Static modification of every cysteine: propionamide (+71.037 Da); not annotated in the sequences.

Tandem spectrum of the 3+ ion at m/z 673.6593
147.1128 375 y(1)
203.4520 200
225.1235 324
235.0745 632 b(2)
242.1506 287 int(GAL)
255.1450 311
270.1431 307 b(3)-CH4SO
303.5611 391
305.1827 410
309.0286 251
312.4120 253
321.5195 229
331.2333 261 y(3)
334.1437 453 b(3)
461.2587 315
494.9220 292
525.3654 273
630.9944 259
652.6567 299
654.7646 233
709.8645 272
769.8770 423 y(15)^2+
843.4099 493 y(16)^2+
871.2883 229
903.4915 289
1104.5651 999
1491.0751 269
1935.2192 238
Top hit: M[Oxidation]SVFGHSM[Oxidation]GGHGALICALK (confidence 90%)
PTMs: oxidation on M1 and oxidation on M8
Theoretical neutral mass: 2017.9536 Da
Explained intensity: 34%
Cleavages seen: 5 of 18
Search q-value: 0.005
Source protein: S-formylglutathione hydrolase (ESD, Q08E20)
Position in protein: 143-161
Protein's organism: Bos taurus
Order not fixed by the main ion series: M1-S2, G5-C16, A17-L18

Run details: The biological source of the sample is Bos taurus. Recorded for this sample: strain: German Holstein; material: kidney cortex and medulla; medium: total mixed ration, 15% crude protein. Protease: trypsin. Measured on Q Exactive HF.